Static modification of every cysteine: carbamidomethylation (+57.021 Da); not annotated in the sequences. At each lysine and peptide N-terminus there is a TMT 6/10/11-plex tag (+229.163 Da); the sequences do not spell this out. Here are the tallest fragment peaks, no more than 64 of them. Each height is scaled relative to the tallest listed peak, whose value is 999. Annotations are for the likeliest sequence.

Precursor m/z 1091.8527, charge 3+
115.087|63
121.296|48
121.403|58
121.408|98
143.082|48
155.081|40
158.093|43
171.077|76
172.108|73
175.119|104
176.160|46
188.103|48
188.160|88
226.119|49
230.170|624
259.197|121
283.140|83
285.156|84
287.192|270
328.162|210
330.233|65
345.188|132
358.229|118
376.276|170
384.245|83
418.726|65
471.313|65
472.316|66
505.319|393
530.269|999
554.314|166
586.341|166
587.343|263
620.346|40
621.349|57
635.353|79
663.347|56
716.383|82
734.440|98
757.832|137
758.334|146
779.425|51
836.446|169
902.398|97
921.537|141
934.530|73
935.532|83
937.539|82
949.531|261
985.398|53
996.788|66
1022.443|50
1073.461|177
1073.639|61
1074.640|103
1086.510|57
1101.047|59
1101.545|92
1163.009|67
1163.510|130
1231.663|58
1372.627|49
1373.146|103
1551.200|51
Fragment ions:
| m/z | ion |
|---|---|
| 175.119 | y1+ |
| 345.188 | y3+ |
| 530.269 | y5+ |
| 902.398 | y9+ |
| 1073.461 | y11+ |
| 757.832 | y15++ |
| 1163.009 | y24++ |
| 287.192 | b1+ |
| 384.245 | b2+ |
| 554.314 | b4+ |
| 779.425 | b6+ |
| 836.446 | b7+ |
| 949.531 | b8+ |
| 1231.663 | b11+ |
| 1101.047 | b21++ |
| 158.093 | y1-NH3+ |
| 328.162 | y3-NH3+ |
| 259.197 | a1+ |
| 921.537 | a8+ |
| 143.082 | internal P[Oxidation]G-CO |
| 155.081 | internal GP |
| 171.077 | internal P[Oxidation]G |
| 226.119 | internal PQ |
| 283.140 | internal GPQ |
| 230.170 | tag ion |
| 758.334 | y15++ iso1 |
| 1101.545 | b21++ iso1 |
| 1163.510 | y24++ iso1 |
Best match: GPP[Oxidation]GPQGLPGQP[Oxidation]GTAGEP[Oxidation]GRDGNP[Oxidation]GSDGQP[Oxidation]GR
ID confidence: long shot, 35%
Observed mass: 3272.536 Da

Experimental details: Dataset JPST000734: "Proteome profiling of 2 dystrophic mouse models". Species sampled: Mus musculus. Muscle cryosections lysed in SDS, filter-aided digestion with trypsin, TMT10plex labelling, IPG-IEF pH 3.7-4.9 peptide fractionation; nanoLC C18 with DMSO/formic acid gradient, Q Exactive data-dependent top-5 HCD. Sample details: strain: C57BL/6 background; material: tibialis anterior muscle; health: mixed: healthy and Duchenne muscular dystrophy models; multiplexed genotypes: wild type, mdx, mdx52 (3 mice each); fraction: IEF fraction 45. Proteins were digested with trypsin. Fragment spectra were generated by HCD and measured on Q Exactive.